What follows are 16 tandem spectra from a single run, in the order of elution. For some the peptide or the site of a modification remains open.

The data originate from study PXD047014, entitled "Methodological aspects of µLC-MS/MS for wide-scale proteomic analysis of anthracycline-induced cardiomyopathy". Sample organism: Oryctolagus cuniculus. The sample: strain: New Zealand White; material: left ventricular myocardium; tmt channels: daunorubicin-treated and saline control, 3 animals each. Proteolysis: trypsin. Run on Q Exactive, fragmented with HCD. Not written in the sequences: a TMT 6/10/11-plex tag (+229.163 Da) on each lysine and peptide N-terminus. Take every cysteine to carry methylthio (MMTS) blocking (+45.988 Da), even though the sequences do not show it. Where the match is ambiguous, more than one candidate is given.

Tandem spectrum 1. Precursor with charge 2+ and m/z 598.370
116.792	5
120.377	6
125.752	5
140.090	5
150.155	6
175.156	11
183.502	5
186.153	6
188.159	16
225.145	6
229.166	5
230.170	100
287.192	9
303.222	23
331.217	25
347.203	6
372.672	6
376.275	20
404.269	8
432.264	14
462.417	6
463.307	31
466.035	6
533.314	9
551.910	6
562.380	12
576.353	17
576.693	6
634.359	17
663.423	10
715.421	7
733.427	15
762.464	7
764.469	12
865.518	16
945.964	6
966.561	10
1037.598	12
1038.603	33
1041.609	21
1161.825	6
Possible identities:
- TTTTVSK (prob. 0.99)
Peak labels:
ion	m/z
whole tag	230.17
a(1)	303.22
b(1)	331.22
y(1)	376.28
a(2)	404.27
b(2)	432.26
y(2)	463.31
b(3)	533.31
y(3)	562.38
b(4)	634.36
y(4)	663.42
b(5)-H2O	715.42
b(5)	733.43
y(5)	764.47
y(6)	865.52

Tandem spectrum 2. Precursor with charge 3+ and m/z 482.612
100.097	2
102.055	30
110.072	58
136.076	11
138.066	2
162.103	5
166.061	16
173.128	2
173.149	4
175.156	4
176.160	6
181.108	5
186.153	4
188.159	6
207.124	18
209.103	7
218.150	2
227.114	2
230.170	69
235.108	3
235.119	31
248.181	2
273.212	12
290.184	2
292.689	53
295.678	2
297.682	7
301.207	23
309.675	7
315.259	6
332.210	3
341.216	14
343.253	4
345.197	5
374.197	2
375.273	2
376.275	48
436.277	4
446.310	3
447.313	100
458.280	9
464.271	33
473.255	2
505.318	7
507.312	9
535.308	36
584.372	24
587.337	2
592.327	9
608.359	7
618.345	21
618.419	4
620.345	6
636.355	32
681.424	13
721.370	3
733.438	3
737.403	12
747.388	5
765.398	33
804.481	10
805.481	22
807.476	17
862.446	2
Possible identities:
- AYATEPHAK (prob. 0.99)
Peak labels:
ion	m/z
immonium E	102.06
immonium H	110.07
immonium Y	136.08
HA-CO internal	181.11
PH-CO internal	207.12
HA internal	209.10
whole tag	230.17
YA internal	235.11
PH internal	235.12
a(1)	273.21
y(3)++	292.69
b(1)	301.21
y(4)++	341.22
y(1)	376.28
a(2)	436.28
y(2)	447.31
b(2)	464.27
a(3)	507.31
b(3)	535.31
y(3)	584.37
a(4)	608.36
b(4)-H2O	618.35
b(4)	636.36
y(4)	681.42
a(5)	737.40
b(5)-H2O	747.39
b(5)	765.40
b(6)	862.45

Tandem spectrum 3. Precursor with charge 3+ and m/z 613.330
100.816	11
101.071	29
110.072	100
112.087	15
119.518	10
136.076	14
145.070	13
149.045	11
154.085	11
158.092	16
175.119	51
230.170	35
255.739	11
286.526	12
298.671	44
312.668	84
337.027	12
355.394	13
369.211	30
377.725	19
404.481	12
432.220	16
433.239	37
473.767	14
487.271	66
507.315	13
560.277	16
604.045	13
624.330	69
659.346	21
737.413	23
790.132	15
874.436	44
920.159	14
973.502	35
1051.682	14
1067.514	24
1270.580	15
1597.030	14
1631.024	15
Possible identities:
- EQHLQVSQVQAGER (prob. 0.99)
Peak labels:
ion	m/z
immonium Q	101.07
immonium H	110.07
immonium R-NH3	112.09
y(1)-NH3	158.09
y(1)	175.12
whole tag	230.17
b(3)++	312.67
b(4)++	369.21
y(4)	432.22
b(5)++	433.24
b(6)-H2O++	473.77
b(2)	487.27
y(5)	560.28
b(3)	624.33
y(6)	659.35
b(4)	737.41
y(8)	874.44
y(9)	973.50

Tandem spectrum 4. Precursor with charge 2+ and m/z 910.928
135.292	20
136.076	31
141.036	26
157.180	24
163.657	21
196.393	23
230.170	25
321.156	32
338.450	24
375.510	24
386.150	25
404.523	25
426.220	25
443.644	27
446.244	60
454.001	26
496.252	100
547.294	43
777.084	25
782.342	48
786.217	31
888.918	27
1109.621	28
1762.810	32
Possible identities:
- TDTYLTDNGDGTYR (prob. 0.90)
Peak labels:
ion	m/z
immonium Y	136.08
whole tag	230.17
y(2)-NH3	321.16
b(2)	446.24
y(4)	496.25
b(3)	547.29
y(7)	782.34

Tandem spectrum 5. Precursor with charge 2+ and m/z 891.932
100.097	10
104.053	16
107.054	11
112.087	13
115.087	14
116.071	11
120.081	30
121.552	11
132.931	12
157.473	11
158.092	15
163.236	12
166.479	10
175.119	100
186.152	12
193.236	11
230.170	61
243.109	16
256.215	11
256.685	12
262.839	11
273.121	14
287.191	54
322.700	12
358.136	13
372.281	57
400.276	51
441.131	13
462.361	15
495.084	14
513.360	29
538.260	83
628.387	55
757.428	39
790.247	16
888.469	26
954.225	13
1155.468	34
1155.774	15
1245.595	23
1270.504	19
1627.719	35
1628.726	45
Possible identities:
- GLIDEMNQDFTDR (prob. 0.99)
Peak labels:
ion	m/z
immonium M	104.05
immonium R-NH3	112.09
immonium F	120.08
y(1)-NH3	158.09
y(1)	175.12
whole tag	230.17
NQ internal	243.11
y(2)-NH3	273.12
b(1)	287.19
NQD internal	358.14
a(2)	372.28
b(2)	400.28
b(3)	513.36
y(4)	538.26
b(4)	628.39
b(5)	757.43
b(6)	888.47
y(9)	1155.47
b(9)	1245.60
y(10)	1270.50

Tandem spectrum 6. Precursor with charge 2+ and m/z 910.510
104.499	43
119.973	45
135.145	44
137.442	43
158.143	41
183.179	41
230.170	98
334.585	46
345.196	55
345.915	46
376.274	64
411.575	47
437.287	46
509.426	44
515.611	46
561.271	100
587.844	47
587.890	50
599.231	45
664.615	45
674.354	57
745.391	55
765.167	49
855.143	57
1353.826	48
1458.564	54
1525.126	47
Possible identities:
- DTDIASLQEELK (prob. 0.90)
Peak labels:
ion	m/z
whole tag	230.17
b(1)	345.20
y(1)	376.27
b(3)	561.27
b(4)	674.35
b(5)	745.39

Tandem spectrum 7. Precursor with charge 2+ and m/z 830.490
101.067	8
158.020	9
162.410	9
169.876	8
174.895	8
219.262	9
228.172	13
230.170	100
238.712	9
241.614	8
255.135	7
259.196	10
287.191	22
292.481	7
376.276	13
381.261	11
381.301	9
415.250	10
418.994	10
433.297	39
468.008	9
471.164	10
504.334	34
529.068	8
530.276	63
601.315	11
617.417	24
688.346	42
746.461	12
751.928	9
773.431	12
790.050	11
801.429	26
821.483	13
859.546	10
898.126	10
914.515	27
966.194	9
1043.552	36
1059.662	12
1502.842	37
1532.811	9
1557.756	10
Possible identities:
- GQDASILEIAGK (prob. 0.99)
Peak labels:
ion	m/z
whole tag	230.17
a(1)	259.20
b(1)	287.19
y(1)	376.28
b(2)	415.25
y(2)	433.30
y(3)	504.33
b(3)	530.28
b(4)	601.32
y(4)	617.42
b(5)	688.35
y(5)	746.46
a(6)	773.43
b(6)	801.43
precursor-H2O++	821.48
y(6)	859.55
b(7)	914.52
b(8)	1043.55
y(8)	1059.66

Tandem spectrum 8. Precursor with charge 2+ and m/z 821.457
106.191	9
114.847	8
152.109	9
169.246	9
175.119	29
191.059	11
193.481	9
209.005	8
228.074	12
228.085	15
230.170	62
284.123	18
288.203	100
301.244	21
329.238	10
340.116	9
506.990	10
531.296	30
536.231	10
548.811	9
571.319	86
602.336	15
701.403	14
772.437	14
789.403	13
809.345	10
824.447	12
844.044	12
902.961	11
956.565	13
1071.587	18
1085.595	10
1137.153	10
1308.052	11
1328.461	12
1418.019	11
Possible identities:
- VSDAVAALDPADLR (prob. 0.99)
Peak labels:
ion	m/z
y(1)	175.12
whole tag	230.17
DPA internal	284.12
y(2)	288.20
a(1)	301.24
b(1)	329.24
b(3)	531.30
y(5)	571.32
b(4)	602.34
b(5)	701.40
b(6)	772.44
b(8)	956.57
b(9)	1071.59

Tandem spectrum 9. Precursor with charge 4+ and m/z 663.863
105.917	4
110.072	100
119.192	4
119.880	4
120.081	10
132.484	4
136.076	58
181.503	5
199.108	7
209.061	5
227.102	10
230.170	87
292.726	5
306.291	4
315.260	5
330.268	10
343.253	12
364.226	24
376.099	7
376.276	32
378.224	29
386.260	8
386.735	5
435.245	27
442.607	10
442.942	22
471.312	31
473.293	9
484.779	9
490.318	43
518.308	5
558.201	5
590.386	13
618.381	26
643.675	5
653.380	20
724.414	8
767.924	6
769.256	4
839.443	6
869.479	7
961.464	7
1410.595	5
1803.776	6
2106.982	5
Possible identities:
- LQFHNVKPECLDAYNK (prob. 0.99)
Peak labels:
ion	m/z
immonium H	110.07
immonium F	120.08
immonium Y	136.08
PE-CO internal	199.11
PE internal	227.10
whole tag	230.17
a(1)	315.26
b(1)	343.25
PEC internal	376.10
y(1)	376.28
b(4)++	378.22
b(5)++	435.25
b(7)+++	442.61
b(2)	471.31
y(2)-NH3	473.29
b(6)++	484.78
y(2)	490.32
a(3)	590.39
b(3)	618.38
b(12)+++	643.68
y(3)	653.38
y(4)	724.41
y(5)	839.44
b(5)	869.48

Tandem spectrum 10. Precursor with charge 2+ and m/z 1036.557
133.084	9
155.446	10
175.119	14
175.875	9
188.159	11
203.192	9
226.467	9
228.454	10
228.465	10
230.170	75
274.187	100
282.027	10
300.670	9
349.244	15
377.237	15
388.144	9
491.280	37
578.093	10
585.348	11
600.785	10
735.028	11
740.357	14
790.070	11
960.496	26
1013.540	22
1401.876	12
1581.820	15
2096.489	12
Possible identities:
- FNPVSGEVPPGYPLDVR (prob. 0.90)
Peak labels:
ion	m/z
y(1)	175.12
whole tag	230.17
y(2)	274.19
a(1)	349.24
b(1)	377.24
b(2)	491.28
b(7)	960.50
y(9)	1013.54
y(15)	1581.82

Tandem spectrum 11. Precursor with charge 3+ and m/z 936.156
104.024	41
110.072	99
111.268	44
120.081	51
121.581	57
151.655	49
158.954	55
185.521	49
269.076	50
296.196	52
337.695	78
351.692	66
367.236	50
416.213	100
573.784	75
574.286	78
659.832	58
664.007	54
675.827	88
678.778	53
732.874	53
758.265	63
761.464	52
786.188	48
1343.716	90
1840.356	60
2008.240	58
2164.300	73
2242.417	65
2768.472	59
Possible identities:
- TFSHELSDFGLESSTGEVPVVAIR (prob. 0.60)
- none of these (prob. 0.40)
Peak labels:
ion	m/z
immonium H	110.07
immonium F	120.08
VPV internal	296.20
b(4)++	351.69
PVVA internal	367.24
b(5)++	416.21
b(8)++	573.78
b(8)++ 13C	574.29
b(10)++	675.83
y(13)	1343.72

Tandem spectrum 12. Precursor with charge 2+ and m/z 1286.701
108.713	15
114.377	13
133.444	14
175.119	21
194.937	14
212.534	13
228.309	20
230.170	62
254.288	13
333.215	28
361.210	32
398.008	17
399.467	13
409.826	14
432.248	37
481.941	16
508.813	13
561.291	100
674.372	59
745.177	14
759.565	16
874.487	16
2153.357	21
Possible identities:
- MAEILSGTESVPLTQVAQEALR (prob. 0.90)
Peak labels:
ion	m/z
y(1)	175.12
whole tag	230.17
a(1)	333.22
b(1)	361.21
b(2)	432.25
b(3)	561.29
b(4)	674.37
b(6)	874.49

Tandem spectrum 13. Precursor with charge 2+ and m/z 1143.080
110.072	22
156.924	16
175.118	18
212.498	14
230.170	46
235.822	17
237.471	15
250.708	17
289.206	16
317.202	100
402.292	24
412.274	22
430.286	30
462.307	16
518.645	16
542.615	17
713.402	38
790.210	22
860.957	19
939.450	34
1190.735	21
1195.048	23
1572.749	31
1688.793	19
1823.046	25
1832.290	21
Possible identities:
- SLPADILYEDQQCLVFR (prob. 0.90)
Peak labels:
ion	m/z
y(1)	175.12
whole tag	230.17
a(1)	289.21
b(1)	317.20
a(2)	402.29
b(2)-H2O	412.27
b(2)	430.29
b(5)	713.40
y(7)	939.45
y(12)	1572.75

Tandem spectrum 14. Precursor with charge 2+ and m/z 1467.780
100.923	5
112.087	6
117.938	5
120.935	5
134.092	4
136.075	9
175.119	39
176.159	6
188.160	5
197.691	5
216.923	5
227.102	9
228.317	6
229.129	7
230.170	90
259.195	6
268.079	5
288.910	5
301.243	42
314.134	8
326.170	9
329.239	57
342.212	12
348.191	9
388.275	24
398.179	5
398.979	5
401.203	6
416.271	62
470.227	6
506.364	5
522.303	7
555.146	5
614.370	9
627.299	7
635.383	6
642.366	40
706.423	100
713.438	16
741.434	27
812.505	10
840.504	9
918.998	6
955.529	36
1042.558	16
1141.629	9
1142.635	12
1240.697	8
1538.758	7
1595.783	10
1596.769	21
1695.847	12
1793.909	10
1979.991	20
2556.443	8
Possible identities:
- VSPEVVDSVVVGNVMQSSADAIYLAR (prob. 0.99)
Peak labels:
ion	m/z
immonium R-NH3	112.09
immonium Y	136.08
y(1)	175.12
PE internal	227.10
y(2)-NH3	229.13
whole tag	230.17
a(1)	301.24
SPE internal	314.13
PEV internal	326.17
b(1)	329.24
y(3)-NH3	342.21
AIY internal	348.19
a(2)	388.28
VVDS internal	401.20
b(2)	416.27
y(4)	522.30
a(4)	614.37
PEVVDS internal	627.30
y(5)	635.38
b(4)	642.37
y(6)	706.42
a(5)	713.44
b(5)	741.43
a(6)	812.51
b(6)	840.50
b(7)	955.53
b(8)	1042.56
b(9)	1141.63
b(9) 13C	1142.64
b(10)	1240.70
y(14)	1538.76
y(15)	1595.78
y(17)	1793.91

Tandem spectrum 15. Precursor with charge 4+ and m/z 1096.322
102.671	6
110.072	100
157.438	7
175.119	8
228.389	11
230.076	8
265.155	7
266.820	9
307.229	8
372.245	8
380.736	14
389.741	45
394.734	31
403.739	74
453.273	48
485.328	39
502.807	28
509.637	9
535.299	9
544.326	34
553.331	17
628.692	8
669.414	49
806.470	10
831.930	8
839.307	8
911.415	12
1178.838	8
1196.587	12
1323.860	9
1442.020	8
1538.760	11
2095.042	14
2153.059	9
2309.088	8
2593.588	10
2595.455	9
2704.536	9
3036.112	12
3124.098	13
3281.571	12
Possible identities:
- AALPSHVVTMLDNFPTNLHPMSQLSAAITALNSESTFAR (prob. 0.90)
Peak labels:
ion	m/z
immonium H	110.07
y(1)	175.12
DN internal	230.08
b(2)	372.25
b(6)-H2O++	394.73
b(6)++	403.74
b(7)++	453.27
b(3)	485.33
b(8)++	502.81
b(9)-H2O++	544.33
b(9)++	553.33
b(5)	669.41
b(6)	806.47
y(8)	911.42
y(11)	1196.59
y(20)	2095.04

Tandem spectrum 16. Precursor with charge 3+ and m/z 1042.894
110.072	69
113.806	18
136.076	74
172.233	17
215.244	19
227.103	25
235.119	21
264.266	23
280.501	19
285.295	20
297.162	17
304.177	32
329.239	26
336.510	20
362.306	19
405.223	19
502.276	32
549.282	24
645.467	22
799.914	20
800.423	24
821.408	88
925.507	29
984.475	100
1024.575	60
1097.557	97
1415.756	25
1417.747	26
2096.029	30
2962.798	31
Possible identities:
- VTICEYLPPHVAIYIDVPVPEIQSR (prob. 0.90)
Peak labels:
ion	m/z
immonium H	110.07
immonium Y	136.08
PE internal	227.10
PH internal	235.12
b(1)	329.24
PHVA internal	405.22
PPHVA internal	502.28
b(12)++	799.91
b(12)++ 13C	800.42
b(5)	821.41
y(8)	925.51
b(6)	984.48
y(9)	1024.58
b(7)	1097.56
y(12)	1415.76